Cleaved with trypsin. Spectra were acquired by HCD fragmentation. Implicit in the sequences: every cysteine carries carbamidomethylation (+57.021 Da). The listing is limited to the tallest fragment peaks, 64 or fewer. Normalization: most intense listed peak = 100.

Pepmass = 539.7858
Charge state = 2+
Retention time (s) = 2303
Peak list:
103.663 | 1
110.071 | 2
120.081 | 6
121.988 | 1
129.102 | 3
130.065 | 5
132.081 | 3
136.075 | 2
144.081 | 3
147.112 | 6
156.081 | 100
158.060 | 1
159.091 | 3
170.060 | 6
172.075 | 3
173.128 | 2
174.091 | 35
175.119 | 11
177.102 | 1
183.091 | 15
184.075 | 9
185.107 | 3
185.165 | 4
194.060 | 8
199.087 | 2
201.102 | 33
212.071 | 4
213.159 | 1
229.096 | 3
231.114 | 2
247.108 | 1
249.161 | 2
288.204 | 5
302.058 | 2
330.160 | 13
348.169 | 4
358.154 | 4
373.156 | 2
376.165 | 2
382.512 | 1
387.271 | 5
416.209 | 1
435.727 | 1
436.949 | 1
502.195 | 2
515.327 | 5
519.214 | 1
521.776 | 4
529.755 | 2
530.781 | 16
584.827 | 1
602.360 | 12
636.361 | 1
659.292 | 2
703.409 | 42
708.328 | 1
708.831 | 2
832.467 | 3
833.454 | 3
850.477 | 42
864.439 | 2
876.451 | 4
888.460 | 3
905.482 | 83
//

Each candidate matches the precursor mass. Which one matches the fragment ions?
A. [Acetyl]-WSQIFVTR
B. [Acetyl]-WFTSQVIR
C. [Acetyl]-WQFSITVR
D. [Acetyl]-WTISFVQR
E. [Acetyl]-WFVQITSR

The answer is B.

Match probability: 99%
Interpreted peaks:
120.081: imm F
159.091: imm W
175.119: y1
201.102: a1
229.096: b1
288.204: y2
348.169: a2
358.154: b2-H2O
376.165: b2
387.271: y3
515.327: y4
530.781: precursor-H2O²⁺
602.360: y5
703.409: y6
832.467: y7-H2O
833.454: y7-NH3
850.477: y7